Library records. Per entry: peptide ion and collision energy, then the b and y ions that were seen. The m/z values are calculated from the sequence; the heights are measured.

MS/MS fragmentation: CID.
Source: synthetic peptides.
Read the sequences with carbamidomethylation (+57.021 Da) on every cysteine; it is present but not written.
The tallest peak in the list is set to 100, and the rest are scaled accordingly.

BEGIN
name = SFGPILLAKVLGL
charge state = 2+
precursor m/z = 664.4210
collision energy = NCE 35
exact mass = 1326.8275
Peak m/z;Intensity;assignment
189.123;5;y2
235.108;7;b2
292.129;4;b3
302.207;18;y3
357.250;2;y7 2+
389.182;1;b4
401.276;14;y4
470.334;4;y9 2+
502.266;23;b5
513.821;18;b10 2+
518.860;55;y10 2+
529.371;60;y5
547.371;49;y11 2+
570.363;65;b11 2+
598.874;100;b12 2+
600.408;86;y6
615.350;65;b6
620.905;97;y12 2+
713.492;92;y7
728.434;20;b7
799.471;23;b8
826.576;43;y8
927.566;21;b9
939.660;3;y9
1026.635;78;b10
1036.713;11;y10
1093.734;22;y11
1139.719;69;b11
1196.740;9;b12
END

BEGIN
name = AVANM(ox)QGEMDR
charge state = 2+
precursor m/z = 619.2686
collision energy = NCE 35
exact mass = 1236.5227
Peak m/z;Intensity;assignment
171.113;1;b2
175.119;1;y1
242.150;2;b3
290.146;7;y2
304.129;1;y5 2+
356.193;2;b4
368.158;1;y6 2+
421.186;19;y3
441.676;6;y7 2+
498.697;24;y8 2+
503.228;7;b5
534.216;100;y9 2+
550.229;8;y4
583.750;7;y10 2+
607.250;25;y5
631.287;3;b6
688.308;1;b7
735.309;21;y6
817.351;5;b8
882.344;12;y7
948.391;4;b9
996.387;13;y8
1063.418;5;b10
1067.424;18;y9
END

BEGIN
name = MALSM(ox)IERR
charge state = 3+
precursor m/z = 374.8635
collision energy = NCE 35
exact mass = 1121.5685
Peak m/z;Intensity;assignment
166.114;3;y2 2+
175.119;15;y1
203.085;13;b2
230.635;1;y3 2+
287.177;2;y4 2+
316.169;3;b3
331.220;3;y2
360.695;2;y5 2+
404.211;17;y6 2+
460.753;93;y7 2+
474.736;4;b8 2+
496.271;100;y8 2+
550.236;1;b5
573.347;1;y4
663.320;1;b6
792.363;1;b7
END

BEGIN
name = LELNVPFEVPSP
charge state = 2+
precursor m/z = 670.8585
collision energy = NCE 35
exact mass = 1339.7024
Peak m/z;Intensity;assignment
203.103;1;y2
243.134;1;b2
300.155;7;y3
356.218;1;b3
399.224;6;y4
470.261;1;b4
528.266;1;y5
569.329;65;b5
675.335;1;y6
772.388;100;y7
813.451;2;b7
871.456;2;y8
942.493;10;b8
985.499;1;y9
1041.562;16;b9
1098.583;1;y10
1138.614;1;b10
1225.646;3;b11
1227.626;1;y11
END

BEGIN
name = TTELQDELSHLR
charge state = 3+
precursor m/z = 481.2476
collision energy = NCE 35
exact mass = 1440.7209
Peak m/z;Intensity;assignment
175.119;8;y1
203.103;14;b2
213.135;1;y3 2+
256.651;1;y4 2+
288.203;1;y2
313.193;3;y5 2+
332.145;3;b3
377.714;5;y6 2+
425.262;4;y3
435.227;5;y7 2+
445.229;5;b4
499.257;5;y8 2+
512.294;4;y4
555.799;19;y9 2+
573.288;1;b5
620.320;100;y10 2+
625.378;1;y5
634.312;2;b11 2+
670.844;16;y11 2+
688.315;1;b6
754.421;1;y6
817.357;1;b7
869.448;1;y7
930.441;1;b8
997.506;1;y8
1017.474;1;b9
END